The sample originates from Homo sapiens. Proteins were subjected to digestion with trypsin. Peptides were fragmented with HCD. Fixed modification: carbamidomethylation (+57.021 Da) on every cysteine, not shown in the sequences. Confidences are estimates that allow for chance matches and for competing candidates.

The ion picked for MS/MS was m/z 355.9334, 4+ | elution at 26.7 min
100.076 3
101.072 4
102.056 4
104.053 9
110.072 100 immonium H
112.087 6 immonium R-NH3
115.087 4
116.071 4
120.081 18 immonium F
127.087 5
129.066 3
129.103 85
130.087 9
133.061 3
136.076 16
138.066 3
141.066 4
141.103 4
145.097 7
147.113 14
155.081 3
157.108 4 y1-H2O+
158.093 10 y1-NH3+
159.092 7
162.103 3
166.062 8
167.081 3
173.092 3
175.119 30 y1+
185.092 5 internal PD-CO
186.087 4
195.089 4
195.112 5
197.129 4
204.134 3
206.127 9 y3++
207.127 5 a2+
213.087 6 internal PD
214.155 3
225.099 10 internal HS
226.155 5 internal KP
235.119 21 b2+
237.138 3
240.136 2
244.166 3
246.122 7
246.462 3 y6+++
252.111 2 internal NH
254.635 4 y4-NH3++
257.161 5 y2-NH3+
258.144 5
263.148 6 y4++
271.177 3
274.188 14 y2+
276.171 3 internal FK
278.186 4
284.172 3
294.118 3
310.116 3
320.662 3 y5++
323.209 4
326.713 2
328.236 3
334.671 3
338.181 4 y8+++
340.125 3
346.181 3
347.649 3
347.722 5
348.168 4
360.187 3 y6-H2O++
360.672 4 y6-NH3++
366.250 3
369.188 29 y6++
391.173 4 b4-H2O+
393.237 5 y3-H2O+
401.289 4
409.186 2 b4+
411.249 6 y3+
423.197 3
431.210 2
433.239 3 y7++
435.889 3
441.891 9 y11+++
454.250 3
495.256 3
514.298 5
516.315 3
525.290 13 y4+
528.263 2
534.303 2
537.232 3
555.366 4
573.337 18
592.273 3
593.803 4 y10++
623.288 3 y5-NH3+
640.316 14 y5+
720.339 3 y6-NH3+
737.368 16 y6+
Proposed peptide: PHSSFKPDNHVR, very high, 99%
Molecular formula: C62H93N21O18; Precursor error: +2.6 ppm; From protein: Protein PRRC2C (PRRC2C, Q9Y520); Position in protein: 1301-1312; Species: Homo sapiens; Neutral mass: 1419.704 Da; Stretches of unproven order: none